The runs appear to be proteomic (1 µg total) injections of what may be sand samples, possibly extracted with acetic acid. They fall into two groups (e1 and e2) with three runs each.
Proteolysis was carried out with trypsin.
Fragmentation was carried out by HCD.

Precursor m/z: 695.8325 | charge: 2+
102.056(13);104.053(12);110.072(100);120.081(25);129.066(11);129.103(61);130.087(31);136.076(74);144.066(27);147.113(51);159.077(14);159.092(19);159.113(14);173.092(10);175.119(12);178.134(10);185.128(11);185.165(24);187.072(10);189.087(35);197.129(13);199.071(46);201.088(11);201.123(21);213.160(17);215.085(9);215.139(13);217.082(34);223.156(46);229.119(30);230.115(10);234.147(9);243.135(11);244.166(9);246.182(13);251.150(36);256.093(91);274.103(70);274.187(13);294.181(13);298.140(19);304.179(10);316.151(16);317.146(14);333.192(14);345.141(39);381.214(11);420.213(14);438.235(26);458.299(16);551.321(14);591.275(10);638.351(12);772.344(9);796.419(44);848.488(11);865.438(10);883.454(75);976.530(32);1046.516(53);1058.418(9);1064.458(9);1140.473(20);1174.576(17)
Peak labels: 147.113 -> y1 +K | 294.181 -> y2 +F | 381.214 -> y3 +S | 438.235 -> y4 +G | 551.321 -> y5 +L | 638.351 -> y6 +S | 796.419 -> y8 +GT | 883.454 -> y9 +S | 1046.516 -> y10 +Y | 1174.576 -> y12 +GA | 217.082 -> b2 +DT | 274.103 -> b3 +G | 345.141 -> b4 +A | 129.103 -> y1-H2O | 130.087 -> y1-NH3 | 865.438 -> y9-H2O | 199.071 -> b2-H2O | 256.093 -> b3-H2O | 189.087 -> a2 | 317.146 -> a4 | 129.066 -> int. GA | 159.077 -> int. TG | 201.123 -> int. SL | 230.115 -> int. TGA | 120.081 -> Imm-F | 136.076 -> Imm-Y
Best candidate: DTGAYSGTSLGSFK
Chance of being right: 99%
Not ruled out: none close
Mods: none; Molecular formula: C60H91N15O23; Matched intensity: 57%; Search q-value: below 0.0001; Measured neutral mass: 1389.650 Da; Order not shown by the fragments: D1-T2, G7-T8